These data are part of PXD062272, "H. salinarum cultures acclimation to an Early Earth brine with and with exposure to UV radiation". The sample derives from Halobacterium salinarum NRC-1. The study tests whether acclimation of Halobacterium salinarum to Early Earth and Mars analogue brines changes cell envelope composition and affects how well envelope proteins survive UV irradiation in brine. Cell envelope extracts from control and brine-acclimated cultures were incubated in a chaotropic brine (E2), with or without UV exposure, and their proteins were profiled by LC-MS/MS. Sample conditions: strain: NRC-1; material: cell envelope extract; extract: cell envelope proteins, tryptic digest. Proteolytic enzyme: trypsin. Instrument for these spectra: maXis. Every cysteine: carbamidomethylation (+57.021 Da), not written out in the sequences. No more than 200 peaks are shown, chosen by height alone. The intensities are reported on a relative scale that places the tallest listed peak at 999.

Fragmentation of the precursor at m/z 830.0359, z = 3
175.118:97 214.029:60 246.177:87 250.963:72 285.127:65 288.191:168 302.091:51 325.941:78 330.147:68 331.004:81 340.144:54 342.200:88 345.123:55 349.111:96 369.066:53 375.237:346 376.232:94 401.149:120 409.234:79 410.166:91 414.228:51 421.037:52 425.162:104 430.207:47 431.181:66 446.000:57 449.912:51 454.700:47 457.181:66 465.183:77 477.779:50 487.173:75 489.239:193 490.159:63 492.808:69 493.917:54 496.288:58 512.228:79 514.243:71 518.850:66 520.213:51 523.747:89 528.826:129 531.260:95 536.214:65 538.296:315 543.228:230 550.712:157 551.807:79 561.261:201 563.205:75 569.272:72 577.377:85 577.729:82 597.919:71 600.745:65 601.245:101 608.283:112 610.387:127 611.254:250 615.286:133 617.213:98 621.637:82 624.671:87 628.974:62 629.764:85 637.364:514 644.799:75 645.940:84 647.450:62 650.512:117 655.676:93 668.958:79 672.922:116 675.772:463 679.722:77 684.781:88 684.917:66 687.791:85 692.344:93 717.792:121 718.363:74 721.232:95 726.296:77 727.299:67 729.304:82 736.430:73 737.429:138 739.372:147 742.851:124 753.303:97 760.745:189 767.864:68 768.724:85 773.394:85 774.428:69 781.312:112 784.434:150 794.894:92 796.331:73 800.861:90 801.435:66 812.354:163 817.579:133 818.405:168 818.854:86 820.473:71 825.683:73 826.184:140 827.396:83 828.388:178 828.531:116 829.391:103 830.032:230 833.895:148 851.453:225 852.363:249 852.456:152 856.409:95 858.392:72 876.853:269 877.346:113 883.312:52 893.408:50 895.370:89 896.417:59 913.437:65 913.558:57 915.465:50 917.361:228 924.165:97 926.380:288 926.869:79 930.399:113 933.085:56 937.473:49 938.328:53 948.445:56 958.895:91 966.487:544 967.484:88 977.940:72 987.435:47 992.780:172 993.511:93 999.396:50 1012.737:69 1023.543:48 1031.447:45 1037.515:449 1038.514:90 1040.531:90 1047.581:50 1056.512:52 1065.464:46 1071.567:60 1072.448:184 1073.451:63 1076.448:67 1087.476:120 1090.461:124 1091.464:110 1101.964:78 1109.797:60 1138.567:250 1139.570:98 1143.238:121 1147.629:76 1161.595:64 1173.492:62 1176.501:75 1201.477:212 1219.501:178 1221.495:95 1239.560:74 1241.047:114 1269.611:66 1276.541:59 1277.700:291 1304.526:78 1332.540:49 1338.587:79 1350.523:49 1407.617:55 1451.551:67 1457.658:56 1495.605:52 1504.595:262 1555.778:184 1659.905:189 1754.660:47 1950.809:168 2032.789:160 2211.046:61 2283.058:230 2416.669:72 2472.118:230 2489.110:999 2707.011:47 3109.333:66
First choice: EGVQFHGDYGEMTADDVVYSIR
Posterior probability: 0.99
Share of listed intensity explained: 32%
Backbone bonds with an ion: 12 of 21
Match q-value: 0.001
Residues the ladder does not order: E1-F5, H6-G10, S20-I21
Annotated peaks:
y8	966.487
y5	637.364
b12²⁺	675.772
y9	1037.515
y3	375.237
y4	538.296
b17²⁺	926.380
b16²⁺	876.853
b14-H2O	1504.595
y10	1138.567
b8-H2O	852.363
prec³⁺	830.032
b17-H2O²⁺	917.361
y7	851.453
b11-H2O	1201.477
b5	561.261
b10-H2O	1072.448
b11	1219.501
b18	1950.809
y7 13C	852.456
b10	1090.461
b13-NH3²⁺	717.792
b10 13C	1091.464
b11-H2O²⁺	601.245
y10 13C	1139.570
y1	175.118
b14-NH3²⁺	753.303
y9 13C	1038.514
y14-H2O²⁺	800.861
y8 13C	967.484
b13²⁺	726.296
y6	736.430
y15-H2O²⁺	858.392
int FHGD	457.181
y11	1269.611
b10-H2O 13C	1073.451
b12	1350.523
b12-H2O	1332.540